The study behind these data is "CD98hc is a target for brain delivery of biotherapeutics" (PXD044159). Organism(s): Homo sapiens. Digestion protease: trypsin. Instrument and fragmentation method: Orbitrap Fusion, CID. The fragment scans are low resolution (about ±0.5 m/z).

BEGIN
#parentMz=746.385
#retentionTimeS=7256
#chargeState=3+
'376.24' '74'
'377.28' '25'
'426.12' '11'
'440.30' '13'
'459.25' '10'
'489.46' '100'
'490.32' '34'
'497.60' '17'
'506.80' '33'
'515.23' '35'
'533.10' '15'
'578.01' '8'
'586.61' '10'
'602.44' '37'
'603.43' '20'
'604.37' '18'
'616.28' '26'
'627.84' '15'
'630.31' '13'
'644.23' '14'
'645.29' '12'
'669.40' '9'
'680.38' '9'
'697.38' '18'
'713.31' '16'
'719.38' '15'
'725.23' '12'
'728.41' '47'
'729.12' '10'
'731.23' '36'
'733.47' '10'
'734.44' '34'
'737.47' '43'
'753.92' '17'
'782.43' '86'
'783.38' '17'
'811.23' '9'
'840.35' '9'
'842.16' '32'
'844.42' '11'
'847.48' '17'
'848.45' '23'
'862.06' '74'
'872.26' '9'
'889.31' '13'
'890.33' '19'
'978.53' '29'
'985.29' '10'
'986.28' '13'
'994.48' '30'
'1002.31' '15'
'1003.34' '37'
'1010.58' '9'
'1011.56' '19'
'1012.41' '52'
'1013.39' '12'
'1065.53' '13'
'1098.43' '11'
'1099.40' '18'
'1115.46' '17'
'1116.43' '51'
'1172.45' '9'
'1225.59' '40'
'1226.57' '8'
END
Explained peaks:
m/z 515.23: y5
m/z 616.28: y6
m/z 731.23: y7
m/z 844.42: y8
m/z 1012.41: y10
m/z 506.80: y10++
m/z 1172.45: y11
m/z 586.61: y11++
m/z 630.31: y12++
m/z 728.41: y14++
m/z 669.40: b5
m/z 782.43: b6
m/z 978.53: b8
m/z 1065.53: b9
m/z 1225.59: b10
m/z 697.38: b12++
m/z 753.92: b13++
m/z 862.06: b15++
m/z 1003.34: b18++
m/z 713.31: y7-H2O
m/z 994.48: b18-H2O++
m/z 783.38: b6 iso1
m/z 1013.39: y10 iso1
m/z 1226.57: b10 iso1
Interpretation: [TMT6plex]-VGPDALPVSC[Carbamidomethyl]PALN[Deamidated]TPADGR (high)
Molecular formula: C93[13C]4H158N25[15N]O32S
Calculated mass: 2236.1361 Da
Intensity explained: 44%
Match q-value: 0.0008
Protein's organism: Homo sapiens
Neutral mass: 2236.133 Da
Order not shown by the fragments: V1-A5, P7-V8, P11-A12, P16-D18, G19-R20